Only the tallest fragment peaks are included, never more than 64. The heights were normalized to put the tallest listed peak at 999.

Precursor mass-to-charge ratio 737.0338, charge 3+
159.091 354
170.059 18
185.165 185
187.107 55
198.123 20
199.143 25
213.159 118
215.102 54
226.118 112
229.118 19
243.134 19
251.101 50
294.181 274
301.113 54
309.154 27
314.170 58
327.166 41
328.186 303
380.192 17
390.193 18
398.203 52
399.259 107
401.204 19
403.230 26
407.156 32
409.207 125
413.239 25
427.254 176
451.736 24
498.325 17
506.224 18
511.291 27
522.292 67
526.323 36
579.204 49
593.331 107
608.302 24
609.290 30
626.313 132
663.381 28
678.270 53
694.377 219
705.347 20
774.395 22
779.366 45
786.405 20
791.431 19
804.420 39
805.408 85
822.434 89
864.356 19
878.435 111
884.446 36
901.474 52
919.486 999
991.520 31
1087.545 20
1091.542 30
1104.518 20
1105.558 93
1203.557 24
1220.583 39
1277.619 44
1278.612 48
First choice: VLDVVN(deam)YQGDWPQTAIDFK (moderate, 65%); VLDVVNYQ(deam)GDWPQTAIDFK (very weak, 30%)
The site of the modification is ambiguous.
Precursor neutral mass: 2208.080 Da
Peak identities for the first candidate: 294.181 y2, 409.207 y3, 522.292 y4, 593.331 y5, 694.377 y6, 822.434 y7, 919.486 y8, 1105.558 y9, 1220.583 y10, 1277.619 y11, 213.159 b2, 328.186 b3, 427.254 b4, 526.323 b5, 804.420 b7, 1104.518 b10, 805.408 y7-17, 901.474 y8-18, 451.736 y8-17^2+, 1087.545 y9-18, 1203.557 y10-17, 786.405 b7-18, 185.165 a2, 399.259 a4, 498.325 a5, 187.107 int. DV-28, 198.123 int. PQ-28, 199.143 int. VV, 215.102 int. DV, 226.118 int. PQ, 229.118 int. LD, 301.113 int. QGD, 309.154 int. PQT-18, 314.170 int. DVV, 327.166 int. PQT, 398.203 int. PQTA, 401.204 int. TAID, 407.156 int. N(deam)YQ, 506.224 int. VN(deam)YQ, 626.313 int. PQTAID, 159.091 imm. W, 1278.612 y11 iso1

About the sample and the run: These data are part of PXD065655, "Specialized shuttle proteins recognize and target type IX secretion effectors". Origin (species): Flavobacterium johnsoniae. Recorded for this sample: strain: CJ1827 (streptomycin-resistant derivative of ATCC 17061); material: cell lysate; medium: Casitone Yeast Extract (CYE); extract: anti-GFP co-immunoprecipitation after DSSO cross-linking. The digest was prepared with trypsin. Instrument: Q Exactive Plus. The peak lists were processed by MaxQuant, which moves fragments of known charge to their 1+ m/z.